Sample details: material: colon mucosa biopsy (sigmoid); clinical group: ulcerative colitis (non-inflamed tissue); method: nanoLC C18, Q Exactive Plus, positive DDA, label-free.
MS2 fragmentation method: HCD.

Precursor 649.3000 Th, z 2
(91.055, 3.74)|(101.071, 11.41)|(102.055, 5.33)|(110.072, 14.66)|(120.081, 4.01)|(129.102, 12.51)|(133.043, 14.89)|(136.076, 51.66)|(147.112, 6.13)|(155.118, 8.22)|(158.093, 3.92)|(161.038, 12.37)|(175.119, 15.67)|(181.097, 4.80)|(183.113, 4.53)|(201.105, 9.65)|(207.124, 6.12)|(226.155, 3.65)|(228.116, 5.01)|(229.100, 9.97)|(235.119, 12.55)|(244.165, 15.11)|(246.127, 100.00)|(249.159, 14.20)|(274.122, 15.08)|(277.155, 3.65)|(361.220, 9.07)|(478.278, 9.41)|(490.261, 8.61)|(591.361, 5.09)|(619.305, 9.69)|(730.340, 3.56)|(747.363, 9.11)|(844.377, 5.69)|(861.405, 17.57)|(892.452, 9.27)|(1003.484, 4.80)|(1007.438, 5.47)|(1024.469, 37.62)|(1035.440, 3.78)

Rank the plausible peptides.
C[Carbamidomethyl]IYNQEESVR
ID confidence: 0.90

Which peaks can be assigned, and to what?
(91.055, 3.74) [unassigned]|(101.071, 11.41) [Imm-Q]|(102.055, 5.33) [Imm-E]|(110.072, 14.66) [unassigned]|(120.081, 4.01) [unassigned]|(129.102, 12.51) [unassigned]|(133.043, 14.89) [a1]|(136.076, 51.66) [Imm-Y]|(147.112, 6.13) [unassigned]|(155.118, 8.22) [unassigned]|(158.093, 3.92) [y1-NH3]|(161.038, 12.37) [unassigned]|(175.119, 15.67) [y1]|(181.097, 4.80) [unassigned]|(183.113, 4.53) [unassigned]|(201.105, 9.65) [unassigned]|(207.124, 6.12) [unassigned]|(226.155, 3.65) [unassigned]|(228.116, 5.01) [unassigned]|(229.100, 9.97) [unassigned]|(235.119, 12.55) [unassigned]|(244.165, 15.11) [unassigned]|(246.127, 100.00) [a2]|(249.159, 14.20) [int IY-CO]|(274.122, 15.08) [b2]|(277.155, 3.65) [int IY]|(361.220, 9.07) [y3]|(478.278, 9.41) [unassigned]|(490.261, 8.61) [y4]|(591.361, 5.09) [unassigned]|(619.305, 9.69) [y5]|(730.340, 3.56) [y6-NH3]|(747.363, 9.11) [y6]|(844.377, 5.69) [y7-NH3]|(861.405, 17.57) [y7]|(892.452, 9.27) [unassigned]|(1003.484, 4.80) [unassigned]|(1007.438, 5.47) [y8-NH3]|(1024.469, 37.62) [y8]|(1035.440, 3.78) [unassigned]

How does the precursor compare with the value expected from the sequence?
Calc. m/z 649.2957, error +6.6 ppm.

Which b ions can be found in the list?
b2.